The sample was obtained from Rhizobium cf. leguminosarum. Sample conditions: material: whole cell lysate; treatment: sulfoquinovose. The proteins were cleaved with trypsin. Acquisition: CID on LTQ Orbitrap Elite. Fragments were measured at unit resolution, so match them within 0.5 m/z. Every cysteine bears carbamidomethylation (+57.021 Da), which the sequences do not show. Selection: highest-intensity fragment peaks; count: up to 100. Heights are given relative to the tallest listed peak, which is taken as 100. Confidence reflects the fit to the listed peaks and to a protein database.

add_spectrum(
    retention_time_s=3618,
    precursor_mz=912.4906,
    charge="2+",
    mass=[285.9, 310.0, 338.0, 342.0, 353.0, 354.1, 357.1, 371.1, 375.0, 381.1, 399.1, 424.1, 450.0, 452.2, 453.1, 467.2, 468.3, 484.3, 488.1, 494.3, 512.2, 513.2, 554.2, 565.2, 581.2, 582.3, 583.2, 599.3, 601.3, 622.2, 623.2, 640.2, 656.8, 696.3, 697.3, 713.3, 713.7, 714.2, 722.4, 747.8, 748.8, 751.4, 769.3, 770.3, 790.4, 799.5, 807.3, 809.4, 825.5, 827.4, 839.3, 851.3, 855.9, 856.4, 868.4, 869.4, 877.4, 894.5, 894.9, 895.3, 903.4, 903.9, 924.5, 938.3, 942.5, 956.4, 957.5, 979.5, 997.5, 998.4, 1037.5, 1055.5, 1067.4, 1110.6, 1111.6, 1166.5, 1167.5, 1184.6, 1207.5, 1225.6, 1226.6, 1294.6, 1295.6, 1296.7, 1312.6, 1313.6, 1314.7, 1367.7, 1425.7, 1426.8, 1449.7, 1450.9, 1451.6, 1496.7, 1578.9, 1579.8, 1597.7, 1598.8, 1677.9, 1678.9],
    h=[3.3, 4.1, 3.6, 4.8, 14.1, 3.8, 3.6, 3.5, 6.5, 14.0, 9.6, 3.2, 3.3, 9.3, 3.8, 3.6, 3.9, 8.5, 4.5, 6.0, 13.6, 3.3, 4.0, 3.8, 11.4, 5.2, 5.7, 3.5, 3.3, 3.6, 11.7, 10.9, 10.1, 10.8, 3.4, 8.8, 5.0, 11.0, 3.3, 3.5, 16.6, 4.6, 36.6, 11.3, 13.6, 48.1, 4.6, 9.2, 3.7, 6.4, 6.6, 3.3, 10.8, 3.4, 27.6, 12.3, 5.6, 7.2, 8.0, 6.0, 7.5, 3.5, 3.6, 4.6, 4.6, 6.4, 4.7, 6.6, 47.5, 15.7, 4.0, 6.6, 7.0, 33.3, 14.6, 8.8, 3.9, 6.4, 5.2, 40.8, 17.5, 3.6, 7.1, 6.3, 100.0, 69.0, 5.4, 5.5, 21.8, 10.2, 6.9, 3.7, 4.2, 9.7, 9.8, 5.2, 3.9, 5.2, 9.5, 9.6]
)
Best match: LLTAISDIEVEQHEVK (confidence 50%) or LLTAISDLEVEQHEVK (confidence 50%)
I/L variants: identical fragment masses.
Annotated peaks (best match):
* 357.1 = y3-H2O
* 381.1 = b4-H2O
* 399.1 = b4
* 484.3 = a5
* 512.2 = y4
* 513.2 = y4 iso1
* 599.3 = b6
* 622.2 = y5-H2O
* 623.2 = y5-NH3
* 640.2 = y5
* 656.8 = y11++
* 696.3 = b7-H2O
* 697.3 = b7-H2O iso1
* 713.3 = y12++
* 714.2 = b7
* 748.8 = y13++
* 751.4 = y6-H2O
* 769.3 = y6
* 770.3 = y6 iso1
* 790.4 = y14-H2O++ or b14++
* 799.5 = y14++
* 809.4 = b8-H2O
* 827.4 = b8
* 851.3 = y7-NH3
* 855.9 = y15++
* 868.4 = y7
* 869.4 = y7 iso1
* 903.4 = parent-H2O++
* 956.4 = b9
* 957.5 = b9 iso1
* 979.5 = y8-H2O
* 997.5 = y8
* 998.4 = y8 iso1
* 1037.5 = b10-H2O
* 1055.5 = b10
* 1110.6 = y9
* 1111.6 = y9 iso1
* 1166.5 = b11-H2O
* 1167.5 = b11-H2O iso1
* 1184.6 = b11
* 1207.5 = y10-H2O
* 1225.6 = y10
* 1226.6 = y10 iso1
* 1312.6 = y11
* 1313.6 = y11 iso1
* 1425.7 = y12
* 1426.8 = y12 iso1
* 1449.7 = b13
* 1450.9 = b13 iso1
* 1496.7 = y13
* 1597.7 = y14
* 1677.9 = b15
* 1678.9 = b15 iso1